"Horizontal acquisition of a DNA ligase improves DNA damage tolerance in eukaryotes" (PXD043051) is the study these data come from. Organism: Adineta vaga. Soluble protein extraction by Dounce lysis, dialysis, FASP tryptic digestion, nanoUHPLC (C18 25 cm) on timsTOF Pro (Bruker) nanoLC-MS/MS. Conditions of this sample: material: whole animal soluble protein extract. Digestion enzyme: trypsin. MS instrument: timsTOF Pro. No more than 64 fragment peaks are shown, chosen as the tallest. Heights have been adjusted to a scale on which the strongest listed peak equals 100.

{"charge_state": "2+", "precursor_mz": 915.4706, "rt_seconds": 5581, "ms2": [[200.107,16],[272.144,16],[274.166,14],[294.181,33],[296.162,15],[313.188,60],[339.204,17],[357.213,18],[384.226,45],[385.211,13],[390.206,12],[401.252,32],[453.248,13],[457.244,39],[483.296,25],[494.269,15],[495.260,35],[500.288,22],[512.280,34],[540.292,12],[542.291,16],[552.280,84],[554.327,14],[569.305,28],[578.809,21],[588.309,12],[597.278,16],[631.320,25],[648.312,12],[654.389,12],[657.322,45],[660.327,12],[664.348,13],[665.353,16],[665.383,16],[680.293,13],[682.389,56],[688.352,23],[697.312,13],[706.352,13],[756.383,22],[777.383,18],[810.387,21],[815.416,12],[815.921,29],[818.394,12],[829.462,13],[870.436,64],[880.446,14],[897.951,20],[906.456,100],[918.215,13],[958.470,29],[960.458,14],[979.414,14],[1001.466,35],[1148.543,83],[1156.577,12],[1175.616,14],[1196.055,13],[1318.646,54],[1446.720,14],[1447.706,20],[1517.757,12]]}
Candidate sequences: {"QALAQGLFMNVAEYFK": 0.99}
Modified residues: none
Chemical formula: C85H128N20O23S
Monoisotopic mass: 1828.9182 Da
Mass error: +4.6 ppm
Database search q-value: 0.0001
Order not fixed by the main ion series: Q1-A2, A12-E13, F15-K16
Fragment assignments: 294.181 y2 | 296.162 b3-NH3 | 313.188 b3 | 384.226 b4 | 457.244 y3 | 494.269 b5-H2O | 495.260 b5-NH3 | 512.280 b5 | 552.280 b6-NH3 | 569.305 b6 | 631.320 y10++ | 654.389 a7 | 657.322 y5 | 665.353 b7-NH3 | 682.389 b7 | 756.383 y6 | 815.921 y14++ | 829.462 b8 | 870.436 y7 | 906.456 precursor-H2O++ | 1001.466 y8 | 1148.543 y9 | 1156.577 b11-NH3 | 1318.646 y11 | 1446.720 y12 | 1517.757 y13